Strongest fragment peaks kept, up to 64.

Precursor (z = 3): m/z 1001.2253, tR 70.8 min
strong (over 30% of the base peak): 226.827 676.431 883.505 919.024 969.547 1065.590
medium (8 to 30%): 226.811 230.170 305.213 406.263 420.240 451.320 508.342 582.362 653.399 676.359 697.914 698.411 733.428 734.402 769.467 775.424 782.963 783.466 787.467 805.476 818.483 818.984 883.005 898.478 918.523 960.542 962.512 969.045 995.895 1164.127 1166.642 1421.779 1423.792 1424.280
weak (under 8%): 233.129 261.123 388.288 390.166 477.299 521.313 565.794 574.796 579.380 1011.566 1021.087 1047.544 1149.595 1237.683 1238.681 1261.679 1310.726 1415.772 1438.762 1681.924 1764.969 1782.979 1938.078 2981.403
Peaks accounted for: y1+ at 451.320, y2+ at 508.342, y3+ at 579.380, y4+ at 676.431, y5+ at 805.476, y7+ at 1065.590, y8+ at 1166.642, y9+ at 1237.683, b1+ at 406.263, b2+ at 477.299, b4+ at 734.402, b6+ at 962.512, b7++ at 697.914, b8++ at 733.428, b9++ at 782.963, b10++ at 818.483, b11++ at 883.005, b12++ at 918.523, b13++ at 969.045, y5-H2O+ at 787.467, b13-NH3++ at 960.542, internal PY-CO at 233.129, internal PY at 261.123, internal PYE at 390.166, tag ion at 305.213, b7++ isotope at 698.411, b9++ isotope at 783.466, b10++ isotope at 818.984, b11++ isotope at 883.505, b12++ isotope at 919.024, b13++ isotope at 969.547, y9+ isotope at 1238.681
Call: (+304.21)-TAQELDK(+304.21)AVAEATPYEPAGK(+304.21)
Estimated probability: 0.99
Formula: C115[13C]21H220N26[15N]6O42 | Calculated mass: 3000.6590 Da | Matched intensity: 67% | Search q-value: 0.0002 | Neutral mass: 3000.654 Da

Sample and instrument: The digest was prepared with trypsin. The instrument in this experiment was Orbitrap Fusion Lumos.